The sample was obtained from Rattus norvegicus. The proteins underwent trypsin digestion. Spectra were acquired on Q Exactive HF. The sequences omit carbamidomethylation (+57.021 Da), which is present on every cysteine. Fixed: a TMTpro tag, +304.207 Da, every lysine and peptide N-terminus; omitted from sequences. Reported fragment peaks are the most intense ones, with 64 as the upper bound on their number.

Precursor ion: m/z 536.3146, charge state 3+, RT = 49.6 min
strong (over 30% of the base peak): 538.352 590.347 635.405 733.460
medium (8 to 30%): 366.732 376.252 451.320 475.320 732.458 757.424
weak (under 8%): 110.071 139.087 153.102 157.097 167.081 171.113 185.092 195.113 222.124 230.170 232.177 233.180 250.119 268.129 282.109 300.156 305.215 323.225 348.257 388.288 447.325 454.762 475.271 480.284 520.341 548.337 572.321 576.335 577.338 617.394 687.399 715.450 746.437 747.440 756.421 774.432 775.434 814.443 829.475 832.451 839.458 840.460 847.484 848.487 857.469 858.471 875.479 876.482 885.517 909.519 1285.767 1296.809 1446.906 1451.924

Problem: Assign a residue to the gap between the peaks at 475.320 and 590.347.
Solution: Gap: 115.027 | Match: aspartate (D) | Residue mass: 115.027

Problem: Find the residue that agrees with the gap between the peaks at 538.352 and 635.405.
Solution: The match is proline (P): gap 97.053, residue mass 97.053.

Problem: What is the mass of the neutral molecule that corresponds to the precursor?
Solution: It is 1605.922 Da, since (m/z − 1.00728) × 3 gives that value.

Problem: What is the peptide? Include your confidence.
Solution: AVDPSTPPSK
Conf.: 99%

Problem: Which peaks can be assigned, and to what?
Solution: 157.097 is int. PS-CO | 167.081 is int. PS-H2O | 185.092 is int. PS | 195.113 is int. PP | 305.215 is whole tag | 348.257 is a1 | 366.732 is y4++ | 376.252 is b1 | 447.325 is a2 | 451.320 is y1 | 475.320 is b2 | 520.341 is y2-H2O | 538.352 is y2 | 590.347 is b3 | 617.394 is y3-H2O | 635.405 is y3 | 687.399 is b4 | 732.458 is y4 | 746.437 is a5 | 756.421 is b5-H2O | 774.432 is b5 | 847.484 is a6 | 857.469 is b6-H2O | 875.479 is b6

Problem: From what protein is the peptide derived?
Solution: Lysophosphatidic acid phosphatase type 6 (Acp6, F6Q1U6), residues 302 to 311.

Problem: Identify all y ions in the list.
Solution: y1, y2, y3 and y4.

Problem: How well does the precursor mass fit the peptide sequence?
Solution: The calculated m/z equals 536.3147; accordingly, the error equals -0.2 ppm.

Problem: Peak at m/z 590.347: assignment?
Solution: Assignment for m/z 590.347: b3, i.e. the first 3 residues (AVD), charge 1+.